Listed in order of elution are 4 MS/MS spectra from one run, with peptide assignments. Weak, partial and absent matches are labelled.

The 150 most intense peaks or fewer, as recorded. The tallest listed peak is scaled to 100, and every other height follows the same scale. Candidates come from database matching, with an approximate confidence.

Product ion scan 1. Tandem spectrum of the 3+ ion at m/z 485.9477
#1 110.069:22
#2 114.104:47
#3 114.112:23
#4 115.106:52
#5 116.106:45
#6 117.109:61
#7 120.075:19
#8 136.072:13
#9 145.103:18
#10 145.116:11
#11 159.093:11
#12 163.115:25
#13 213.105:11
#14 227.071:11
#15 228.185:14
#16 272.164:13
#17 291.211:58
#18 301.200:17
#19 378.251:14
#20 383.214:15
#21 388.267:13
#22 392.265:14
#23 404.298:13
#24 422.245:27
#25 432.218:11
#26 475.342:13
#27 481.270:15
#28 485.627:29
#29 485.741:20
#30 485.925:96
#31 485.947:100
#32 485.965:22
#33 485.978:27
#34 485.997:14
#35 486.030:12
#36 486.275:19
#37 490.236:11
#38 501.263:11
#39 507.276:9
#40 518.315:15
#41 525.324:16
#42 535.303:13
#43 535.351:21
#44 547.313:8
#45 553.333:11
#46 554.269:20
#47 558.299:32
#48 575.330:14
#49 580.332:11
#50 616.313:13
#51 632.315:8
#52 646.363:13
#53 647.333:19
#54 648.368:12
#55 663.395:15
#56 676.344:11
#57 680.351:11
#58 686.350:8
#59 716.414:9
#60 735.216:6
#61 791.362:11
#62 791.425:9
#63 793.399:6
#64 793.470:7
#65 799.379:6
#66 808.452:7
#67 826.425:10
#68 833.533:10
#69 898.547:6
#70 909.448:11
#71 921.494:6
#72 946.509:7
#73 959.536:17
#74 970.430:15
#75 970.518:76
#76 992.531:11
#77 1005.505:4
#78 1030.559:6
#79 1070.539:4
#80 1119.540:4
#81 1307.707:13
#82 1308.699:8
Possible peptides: unassigned

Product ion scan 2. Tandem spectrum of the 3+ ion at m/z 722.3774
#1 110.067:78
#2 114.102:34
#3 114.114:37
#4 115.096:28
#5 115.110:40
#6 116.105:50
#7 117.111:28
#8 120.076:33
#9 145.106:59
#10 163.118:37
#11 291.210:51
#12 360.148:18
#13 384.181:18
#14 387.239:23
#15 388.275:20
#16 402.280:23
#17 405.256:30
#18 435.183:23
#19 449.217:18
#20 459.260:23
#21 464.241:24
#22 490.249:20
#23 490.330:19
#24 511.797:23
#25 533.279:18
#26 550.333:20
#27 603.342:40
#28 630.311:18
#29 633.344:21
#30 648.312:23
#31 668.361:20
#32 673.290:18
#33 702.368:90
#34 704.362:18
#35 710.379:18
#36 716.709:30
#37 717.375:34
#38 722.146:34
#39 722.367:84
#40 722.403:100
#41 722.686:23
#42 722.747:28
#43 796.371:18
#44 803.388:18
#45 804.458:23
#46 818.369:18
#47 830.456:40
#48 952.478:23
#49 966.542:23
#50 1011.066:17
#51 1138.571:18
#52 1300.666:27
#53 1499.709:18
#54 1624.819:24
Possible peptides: no peptide assigned

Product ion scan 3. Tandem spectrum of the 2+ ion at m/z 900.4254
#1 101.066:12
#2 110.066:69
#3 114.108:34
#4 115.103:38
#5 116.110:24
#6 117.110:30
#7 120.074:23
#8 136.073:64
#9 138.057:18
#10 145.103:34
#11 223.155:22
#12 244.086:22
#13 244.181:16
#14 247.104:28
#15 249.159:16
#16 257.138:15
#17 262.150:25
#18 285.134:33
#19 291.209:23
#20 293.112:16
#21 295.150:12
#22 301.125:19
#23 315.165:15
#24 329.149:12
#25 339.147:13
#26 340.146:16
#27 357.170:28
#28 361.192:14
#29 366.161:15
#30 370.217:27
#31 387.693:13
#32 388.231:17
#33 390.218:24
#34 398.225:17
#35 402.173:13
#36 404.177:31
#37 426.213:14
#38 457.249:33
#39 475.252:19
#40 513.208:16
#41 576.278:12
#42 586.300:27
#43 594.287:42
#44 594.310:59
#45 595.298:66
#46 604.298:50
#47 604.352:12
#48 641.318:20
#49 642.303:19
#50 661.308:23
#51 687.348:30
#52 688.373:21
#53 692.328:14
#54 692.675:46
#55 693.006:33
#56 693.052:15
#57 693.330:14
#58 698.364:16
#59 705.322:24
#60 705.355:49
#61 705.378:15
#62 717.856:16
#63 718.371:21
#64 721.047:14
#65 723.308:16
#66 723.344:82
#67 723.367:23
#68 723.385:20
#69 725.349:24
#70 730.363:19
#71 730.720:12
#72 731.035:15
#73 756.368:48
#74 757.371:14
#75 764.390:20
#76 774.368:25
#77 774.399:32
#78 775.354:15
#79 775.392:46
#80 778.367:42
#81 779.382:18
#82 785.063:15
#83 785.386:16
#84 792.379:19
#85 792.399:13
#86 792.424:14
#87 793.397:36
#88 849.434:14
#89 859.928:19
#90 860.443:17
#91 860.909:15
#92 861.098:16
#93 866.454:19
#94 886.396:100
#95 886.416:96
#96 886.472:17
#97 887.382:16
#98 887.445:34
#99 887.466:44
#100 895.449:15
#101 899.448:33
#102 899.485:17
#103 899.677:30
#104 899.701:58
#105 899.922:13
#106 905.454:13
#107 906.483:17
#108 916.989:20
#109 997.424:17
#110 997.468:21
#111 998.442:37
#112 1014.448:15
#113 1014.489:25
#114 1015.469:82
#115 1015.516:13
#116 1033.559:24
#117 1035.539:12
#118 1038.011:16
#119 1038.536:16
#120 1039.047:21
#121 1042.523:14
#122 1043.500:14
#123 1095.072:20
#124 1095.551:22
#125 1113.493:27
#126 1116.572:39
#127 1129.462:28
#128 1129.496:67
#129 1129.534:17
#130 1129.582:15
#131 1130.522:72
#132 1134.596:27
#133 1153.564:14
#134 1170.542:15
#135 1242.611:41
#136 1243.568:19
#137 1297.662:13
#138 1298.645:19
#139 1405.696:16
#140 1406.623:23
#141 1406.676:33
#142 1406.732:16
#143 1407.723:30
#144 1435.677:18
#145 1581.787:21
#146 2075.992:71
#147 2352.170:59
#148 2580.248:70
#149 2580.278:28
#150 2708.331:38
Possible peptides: unidentified

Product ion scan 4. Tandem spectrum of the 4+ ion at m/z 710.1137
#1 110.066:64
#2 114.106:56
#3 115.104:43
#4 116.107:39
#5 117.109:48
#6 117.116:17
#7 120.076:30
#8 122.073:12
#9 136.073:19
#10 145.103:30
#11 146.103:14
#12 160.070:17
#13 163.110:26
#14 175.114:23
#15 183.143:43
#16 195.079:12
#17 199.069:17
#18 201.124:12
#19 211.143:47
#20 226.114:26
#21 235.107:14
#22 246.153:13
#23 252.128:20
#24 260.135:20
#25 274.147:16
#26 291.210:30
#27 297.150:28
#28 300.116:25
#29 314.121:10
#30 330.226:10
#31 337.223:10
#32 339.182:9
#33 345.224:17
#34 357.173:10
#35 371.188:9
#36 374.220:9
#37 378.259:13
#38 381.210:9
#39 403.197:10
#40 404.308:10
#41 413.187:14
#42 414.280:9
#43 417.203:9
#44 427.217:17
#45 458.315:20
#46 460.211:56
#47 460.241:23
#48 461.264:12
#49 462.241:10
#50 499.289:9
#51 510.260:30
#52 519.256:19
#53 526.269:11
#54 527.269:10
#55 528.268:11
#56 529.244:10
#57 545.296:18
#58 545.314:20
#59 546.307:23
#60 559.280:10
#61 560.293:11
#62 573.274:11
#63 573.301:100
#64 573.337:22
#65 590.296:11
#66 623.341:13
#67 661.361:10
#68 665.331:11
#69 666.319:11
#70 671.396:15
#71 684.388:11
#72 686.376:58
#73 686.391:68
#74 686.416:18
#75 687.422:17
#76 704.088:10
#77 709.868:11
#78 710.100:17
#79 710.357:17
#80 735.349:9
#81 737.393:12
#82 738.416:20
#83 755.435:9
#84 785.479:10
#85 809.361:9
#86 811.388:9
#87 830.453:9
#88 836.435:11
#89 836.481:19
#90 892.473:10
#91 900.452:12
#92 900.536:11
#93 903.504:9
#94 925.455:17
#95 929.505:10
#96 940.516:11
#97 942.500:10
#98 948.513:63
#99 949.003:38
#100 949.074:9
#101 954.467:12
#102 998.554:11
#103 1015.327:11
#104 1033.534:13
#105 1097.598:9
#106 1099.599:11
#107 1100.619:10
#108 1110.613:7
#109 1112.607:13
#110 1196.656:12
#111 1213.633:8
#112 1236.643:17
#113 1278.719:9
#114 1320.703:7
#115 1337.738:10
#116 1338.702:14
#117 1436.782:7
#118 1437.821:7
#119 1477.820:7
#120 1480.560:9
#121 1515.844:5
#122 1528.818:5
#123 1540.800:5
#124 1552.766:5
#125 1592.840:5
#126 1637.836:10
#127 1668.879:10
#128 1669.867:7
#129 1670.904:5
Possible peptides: no reliable match

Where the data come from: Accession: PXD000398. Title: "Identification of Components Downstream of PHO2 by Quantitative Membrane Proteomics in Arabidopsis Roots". Species: Arabidopsis thaliana. The study searched for proteins downstream of the ubiquitin-conjugating enzyme PHO2 in Arabidopsis roots. It used iTRAQ-labelled quantitative membrane proteomics, comparing wild type and the pho2 mutant under two phosphate growth conditions, with SCX-fractionated replicate sets. The sample: material: root; fraction: SCX fraction 48. The digestion used trypsin. Acquisition instrument: TripleTOF 5600.